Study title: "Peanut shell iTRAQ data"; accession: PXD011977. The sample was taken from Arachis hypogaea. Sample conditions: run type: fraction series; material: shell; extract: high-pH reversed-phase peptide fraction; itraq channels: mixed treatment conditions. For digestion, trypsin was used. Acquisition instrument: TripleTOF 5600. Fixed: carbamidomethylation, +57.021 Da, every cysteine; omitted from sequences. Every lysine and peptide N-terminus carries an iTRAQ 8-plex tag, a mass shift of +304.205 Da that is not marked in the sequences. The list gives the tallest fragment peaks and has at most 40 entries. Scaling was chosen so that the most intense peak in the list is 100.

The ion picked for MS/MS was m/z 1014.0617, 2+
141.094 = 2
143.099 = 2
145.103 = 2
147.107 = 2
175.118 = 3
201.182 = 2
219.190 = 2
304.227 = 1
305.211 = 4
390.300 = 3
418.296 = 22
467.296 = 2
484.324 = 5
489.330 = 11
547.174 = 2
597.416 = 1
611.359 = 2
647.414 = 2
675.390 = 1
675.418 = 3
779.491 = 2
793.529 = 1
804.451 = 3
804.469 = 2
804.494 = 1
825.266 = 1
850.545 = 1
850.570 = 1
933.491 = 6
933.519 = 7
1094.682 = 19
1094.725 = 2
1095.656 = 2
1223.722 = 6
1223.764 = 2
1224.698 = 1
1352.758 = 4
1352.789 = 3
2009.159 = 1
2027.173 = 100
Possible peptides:
  IAWEEPFGPVLPVIR: very high, 99%
Modifications: only the fixed ones
Calculated monoisotopic mass: 2026.1558 Da
Matched intensity: 83%
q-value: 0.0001
Observed mass: 2026.109 Da
Fragment annotation:
| m/z | ion |
|---|---|
| 175.118 | y1 |
| 305.211 | whole tag |
| 390.300 | a1 |
| 418.296 | b1 |
| 467.296 | y4-NH3 |
| 484.324 | y4 |
| 489.330 | b2 |
| 597.416 | y5 |
| 611.359 | internal-PFGPVL |
| 647.414 | a3 |
| 675.418 | b3 |
| 793.529 | y7 |
| 804.451 | b4 |
| 850.545 | y8 |
| 933.491 | b5 |
| 1094.682 | y10 |
| 1223.722 | y11 |
| 1352.758 | y12 |
| 2027.173 | prec |